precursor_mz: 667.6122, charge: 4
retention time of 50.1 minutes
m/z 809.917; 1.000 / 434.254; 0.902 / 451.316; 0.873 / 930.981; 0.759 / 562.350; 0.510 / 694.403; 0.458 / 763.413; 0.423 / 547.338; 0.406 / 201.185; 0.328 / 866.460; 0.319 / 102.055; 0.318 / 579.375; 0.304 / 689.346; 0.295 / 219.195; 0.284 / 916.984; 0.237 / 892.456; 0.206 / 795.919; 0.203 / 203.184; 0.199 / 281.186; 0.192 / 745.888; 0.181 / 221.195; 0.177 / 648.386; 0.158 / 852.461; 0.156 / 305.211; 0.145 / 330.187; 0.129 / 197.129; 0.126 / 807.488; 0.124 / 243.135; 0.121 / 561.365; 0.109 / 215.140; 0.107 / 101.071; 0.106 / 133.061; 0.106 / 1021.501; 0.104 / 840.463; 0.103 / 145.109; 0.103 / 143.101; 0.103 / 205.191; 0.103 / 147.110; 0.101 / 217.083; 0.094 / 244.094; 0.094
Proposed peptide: [+304.2054]-ELTDEEAERLQLEIDQK[+304.2054]
Probability: 99%
Modified residues: an iTRAQ 8-plex tag on the N-terminus and an iTRAQ 8-plex tag on K17
Mass error: -1.0 ppm
Backbone bonds with an ion: 14 of 16
Order not fixed by the main ion series: A7-R9
Peaks accounted for: b(11)^2+ (809.917) | b(1) (434.254) | y(1) (451.316) | b(13)^2+ (930.981) | y(2)-NH3 (562.350) | y(3) (694.403) | b(4) (763.413) | b(2) (547.338) | b(12)^2+ (866.460) | immonium E (102.055) | y(2) (579.375) | b(9)^2+ (689.346) | b(5) (892.456) | b(10)^2+ (745.888) | b(3) (648.386) | cleaved tag (305.211) | int. LT-H2O (197.129) | y(4) (807.488) | int. LE (243.135) | y(2)-H2O (561.365) | int. LT (215.140) | immonium Q (101.071) | b(6) (1021.501) | int. TD (217.083) | int. DQ (244.094)

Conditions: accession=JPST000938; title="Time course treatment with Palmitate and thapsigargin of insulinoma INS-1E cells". The sample analysed here came from Rattus rattus. The protease here was trypsin. Peptides were fragmented with HCD and the spectra were recorded on LTQ Orbitrap Velos.